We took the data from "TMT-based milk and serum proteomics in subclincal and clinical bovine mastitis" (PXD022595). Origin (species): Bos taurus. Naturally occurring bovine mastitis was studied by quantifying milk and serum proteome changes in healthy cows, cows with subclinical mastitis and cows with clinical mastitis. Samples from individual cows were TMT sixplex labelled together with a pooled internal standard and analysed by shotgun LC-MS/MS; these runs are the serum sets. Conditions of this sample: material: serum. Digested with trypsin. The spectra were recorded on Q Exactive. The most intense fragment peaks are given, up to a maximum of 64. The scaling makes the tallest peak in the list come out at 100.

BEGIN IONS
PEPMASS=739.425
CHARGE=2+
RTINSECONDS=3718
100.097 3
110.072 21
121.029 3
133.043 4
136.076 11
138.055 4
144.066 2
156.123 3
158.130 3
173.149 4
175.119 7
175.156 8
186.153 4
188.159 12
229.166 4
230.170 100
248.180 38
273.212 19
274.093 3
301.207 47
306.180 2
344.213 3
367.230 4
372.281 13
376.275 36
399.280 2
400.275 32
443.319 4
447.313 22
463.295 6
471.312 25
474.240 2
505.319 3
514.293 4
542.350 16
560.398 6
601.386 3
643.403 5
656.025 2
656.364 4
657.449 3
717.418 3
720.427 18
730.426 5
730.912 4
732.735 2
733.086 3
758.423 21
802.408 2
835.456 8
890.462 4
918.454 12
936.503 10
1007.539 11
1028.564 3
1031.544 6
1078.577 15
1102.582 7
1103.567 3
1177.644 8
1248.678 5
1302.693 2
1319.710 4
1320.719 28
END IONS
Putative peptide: [+229.1629]-AVAATDC[+57.0215]IAK[+229.1629], probability 99%
Explained intensity: 67%; Backbone bonds with an ion: 9 of 9; Protein: Alpha-2-HS-glycoprotein (AHSG, P12763); Protein positions: 202-211; Neutral mass: 1476.835 Da; Specificity: one end was not made by the enzyme; Order taken from the database: none
Assignments: 376.275 (y1 +K[+229.1629]) | 447.313 (y2 +A) | 560.398 (y3 +I) | 720.427 (y4 +C[+57.0215]) | 835.456 (y5 +D) | 936.503 (y6 +T) | 1007.539 (y7 +A) | 1078.577 (y8 +A) | 1177.644 (y9 +V) | 301.207 (b1 +[+229.1629]-A) | 400.275 (b2 +V) | 471.312 (b3 +A) | 542.350 (b4 +A) | 643.403 (b5 +T) | 758.423 (b6 +D) | 918.454 (b7 +C[+57.0215]) | 1031.544 (b8 +I) | 1102.582 (b9 +A) | 273.212 (a1) | 372.281 (a2) | 443.319 (a3) | 890.462 (a7) | 730.426 (p-H2O 2+) | 730.912 (p-NH3 2+) | 133.043 (imm(C(cam))) | 230.170 (intact tag)